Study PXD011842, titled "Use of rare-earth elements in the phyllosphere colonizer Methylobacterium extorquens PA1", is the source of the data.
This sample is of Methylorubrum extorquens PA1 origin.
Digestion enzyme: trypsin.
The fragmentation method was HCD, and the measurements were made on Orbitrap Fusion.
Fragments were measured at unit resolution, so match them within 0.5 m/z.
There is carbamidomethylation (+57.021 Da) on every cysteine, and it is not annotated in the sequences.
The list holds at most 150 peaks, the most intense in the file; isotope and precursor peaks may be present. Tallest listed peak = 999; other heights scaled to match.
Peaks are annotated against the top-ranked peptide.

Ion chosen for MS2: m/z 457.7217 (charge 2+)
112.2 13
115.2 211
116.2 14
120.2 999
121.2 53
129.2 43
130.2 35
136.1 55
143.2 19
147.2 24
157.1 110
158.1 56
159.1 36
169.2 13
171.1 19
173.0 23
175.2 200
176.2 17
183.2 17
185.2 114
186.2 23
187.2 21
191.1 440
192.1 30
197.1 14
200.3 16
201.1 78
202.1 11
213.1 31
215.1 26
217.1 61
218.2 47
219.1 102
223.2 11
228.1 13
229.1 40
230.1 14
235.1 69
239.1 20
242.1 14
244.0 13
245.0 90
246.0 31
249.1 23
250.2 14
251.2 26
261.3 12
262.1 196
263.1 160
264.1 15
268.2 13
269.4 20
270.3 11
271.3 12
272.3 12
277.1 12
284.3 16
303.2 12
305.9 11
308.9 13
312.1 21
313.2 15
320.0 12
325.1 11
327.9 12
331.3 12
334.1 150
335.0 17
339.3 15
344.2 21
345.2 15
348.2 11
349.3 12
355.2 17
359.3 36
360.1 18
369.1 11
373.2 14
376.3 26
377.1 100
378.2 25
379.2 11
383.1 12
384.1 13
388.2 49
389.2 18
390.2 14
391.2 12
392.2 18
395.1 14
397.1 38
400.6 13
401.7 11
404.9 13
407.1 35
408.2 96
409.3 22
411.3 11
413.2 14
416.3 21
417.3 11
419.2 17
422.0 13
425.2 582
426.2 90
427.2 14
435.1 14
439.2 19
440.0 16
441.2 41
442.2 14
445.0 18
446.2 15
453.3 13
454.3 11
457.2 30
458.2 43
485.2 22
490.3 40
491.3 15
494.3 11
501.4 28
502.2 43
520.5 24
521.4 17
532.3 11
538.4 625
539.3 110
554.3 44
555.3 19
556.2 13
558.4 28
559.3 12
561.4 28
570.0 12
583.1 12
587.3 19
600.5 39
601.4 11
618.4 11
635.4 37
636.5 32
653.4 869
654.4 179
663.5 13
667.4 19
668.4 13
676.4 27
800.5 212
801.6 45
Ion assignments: b1 (115.2), imm. F (120.2), imm. Y (136.1), y1-H2O (157.1), y1 (175.2), y2-NH3 or b2-NH3 (245.0), b2 or y2 (262.1), b3-H2O (359.3), b3 (377.1), b3 isotope (378.2), y3-NH3 (408.2), y3-NH3 isotope (409.3), y3 (425.2), y3 isotope (426.2), b4 (490.3), b4 isotope (491.3), y4 (538.4), y4 isotope (539.3), y5 (653.4), y5 isotope (654.4), y6 (800.5), y6 isotope (801.6)
Assignment: (carb)-AFDIYSR (0.90)
Precursor error: -0.6 ppm
Backbone bonds with an ion: 5 of 6
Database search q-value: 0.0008
Organism: Methylorubrum extorquens
Observed mass: 913.429 Da